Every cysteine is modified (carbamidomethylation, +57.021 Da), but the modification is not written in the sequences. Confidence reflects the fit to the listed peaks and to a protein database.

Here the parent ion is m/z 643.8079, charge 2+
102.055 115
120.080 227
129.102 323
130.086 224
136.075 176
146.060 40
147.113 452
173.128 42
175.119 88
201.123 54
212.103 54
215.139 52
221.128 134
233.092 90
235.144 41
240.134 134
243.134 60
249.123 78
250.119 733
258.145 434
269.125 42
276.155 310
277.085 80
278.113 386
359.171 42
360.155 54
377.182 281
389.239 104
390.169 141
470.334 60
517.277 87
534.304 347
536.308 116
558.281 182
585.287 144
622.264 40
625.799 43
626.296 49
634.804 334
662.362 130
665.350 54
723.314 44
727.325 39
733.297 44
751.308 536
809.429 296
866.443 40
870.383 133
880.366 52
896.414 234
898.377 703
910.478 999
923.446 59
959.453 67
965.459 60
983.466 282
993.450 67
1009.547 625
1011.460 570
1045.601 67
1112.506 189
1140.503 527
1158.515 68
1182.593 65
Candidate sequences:
* (ac)-ERMYEFLEK: 30%
Neutral mass: 1285.601 Da
Marked peaks: 102.06 is immonium E; 120.08 is immonium F; 129.10 is y1-H2O; 130.09 is y1-NH3; 136.08 is immonium Y; 147.11 is y1; 215.14 is internal-LE-CO; 243.13 is internal-LE; 258.15 is y2-H2O; 276.16 is y2; 389.24 is y3; 536.31 is y4; 558.28 is y8++; 622.26 is b4; 634.80 is p-H2O++; 665.35 is y5; 723.31 is a5; 733.30 is b5-H2O; 751.31 is b5; 870.38 is a6; 880.37 is b6-H2O; 898.38 is b6; 959.45 is y7; 983.47 is a7; 993.45 is b7-H2O; 1011.46 is b7; 1112.51 is a8; 1140.50 is b8

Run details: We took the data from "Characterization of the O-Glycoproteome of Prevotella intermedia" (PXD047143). The specimen is from Prevotella intermedia ATCC 25611 = DSM 20706. The sample: strain: ATCC 25611. Digestion was done with trypsin. Acquisition instrument: Orbitrap Fusion Lumos.